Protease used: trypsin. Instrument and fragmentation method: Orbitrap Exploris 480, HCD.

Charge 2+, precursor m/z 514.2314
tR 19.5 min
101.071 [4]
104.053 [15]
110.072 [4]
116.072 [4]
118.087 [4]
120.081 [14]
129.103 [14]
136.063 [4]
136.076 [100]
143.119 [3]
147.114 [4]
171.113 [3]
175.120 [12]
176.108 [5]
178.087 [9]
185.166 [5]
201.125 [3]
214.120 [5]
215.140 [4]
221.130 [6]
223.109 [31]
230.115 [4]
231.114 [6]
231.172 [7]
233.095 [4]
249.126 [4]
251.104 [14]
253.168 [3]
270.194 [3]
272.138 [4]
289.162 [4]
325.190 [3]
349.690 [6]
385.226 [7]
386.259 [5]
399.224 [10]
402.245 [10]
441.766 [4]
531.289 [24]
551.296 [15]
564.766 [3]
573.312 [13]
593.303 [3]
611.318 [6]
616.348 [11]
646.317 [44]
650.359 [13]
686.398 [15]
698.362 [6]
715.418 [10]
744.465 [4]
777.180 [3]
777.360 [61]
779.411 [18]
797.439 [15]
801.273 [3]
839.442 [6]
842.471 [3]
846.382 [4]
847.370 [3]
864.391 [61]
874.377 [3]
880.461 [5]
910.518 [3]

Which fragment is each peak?
175.12: y1 +R; 289.16: y2 +N; 402.25: y3 +L; 531.29: y4 +E; 646.32: y5 +D; 777.36: y6 +M; 864.39: y7 +S; 251.10: b2 +YS; 272.14: y2-17; 385.23: y3-17; 846.38: y7-18; 847.37: y7-17; 233.10: b2-18; 223.11: a2; 104.05: immonium M; 136.08: immonium Y

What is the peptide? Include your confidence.
YSMDELNR
Assignment confidence: 99%

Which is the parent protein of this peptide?
MerR family DNA-binding transcriptional regulator (GFC01_09980, A0A6N7IR93, Desulfofundulus thermobenzoicus), residues 41 to 48 (not unique: other genes encoding it, 1).